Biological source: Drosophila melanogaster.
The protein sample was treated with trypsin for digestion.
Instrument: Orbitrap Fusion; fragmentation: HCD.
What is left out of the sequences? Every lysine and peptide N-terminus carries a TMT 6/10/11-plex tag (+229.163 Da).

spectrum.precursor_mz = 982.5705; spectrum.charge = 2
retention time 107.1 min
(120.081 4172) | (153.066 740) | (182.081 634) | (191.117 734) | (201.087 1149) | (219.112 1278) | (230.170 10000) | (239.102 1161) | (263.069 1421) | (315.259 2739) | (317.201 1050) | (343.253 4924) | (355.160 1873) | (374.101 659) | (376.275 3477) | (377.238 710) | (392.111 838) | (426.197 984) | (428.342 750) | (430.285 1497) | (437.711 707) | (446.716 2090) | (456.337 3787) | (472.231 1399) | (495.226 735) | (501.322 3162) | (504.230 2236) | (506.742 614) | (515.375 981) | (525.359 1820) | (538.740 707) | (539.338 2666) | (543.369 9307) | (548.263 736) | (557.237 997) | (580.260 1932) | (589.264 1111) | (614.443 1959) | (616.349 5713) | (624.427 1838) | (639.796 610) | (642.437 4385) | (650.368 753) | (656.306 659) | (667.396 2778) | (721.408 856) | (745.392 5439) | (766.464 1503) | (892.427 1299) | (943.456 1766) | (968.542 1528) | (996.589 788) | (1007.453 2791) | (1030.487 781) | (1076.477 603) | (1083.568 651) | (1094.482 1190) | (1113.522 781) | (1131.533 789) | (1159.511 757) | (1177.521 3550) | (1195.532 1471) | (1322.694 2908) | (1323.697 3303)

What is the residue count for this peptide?
Residue count: 14.

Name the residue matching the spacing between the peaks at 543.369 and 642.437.
It works out to 99.068, which fits valine (V) (residue mass 99.068).

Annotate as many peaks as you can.
tag ion at 230.170; a1 at 315.259; b1 at 343.253; internal-PAAD at 355.160; y1 at 376.275; internal-PAADA at 426.197; a2 at 428.342; b2 at 456.337; a3 at 515.375; b3-H2O at 525.359; y2 at 539.338; b3 at 543.369; internal-PAADAM at 557.237; a4 at 614.443; b4-H2O at 624.427; b4 at 642.437; y3-NH3 at 650.368; y3 at 667.396; y4 at 766.464; y6 at 968.542; b8 at 996.589; y7 at 1083.568; y10 at 1322.694; y10 iso1 at 1323.697

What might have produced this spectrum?
LLSVPAADAMVQYK
Confidence: 99%
Other candidates: none
Probable second peptide in the scan: SLADEM(+15.99)DSTFAELAGY, charge 2, m/z 982.95; its peaks: y1 at 182.081; y2 at 239.102; b2 at 430.285; b3 at 501.322; b4 at 616.349; b5 at 745.392; b6 at 892.427; b7 at 1007.453; b8 at 1094.482; b9 at 1195.532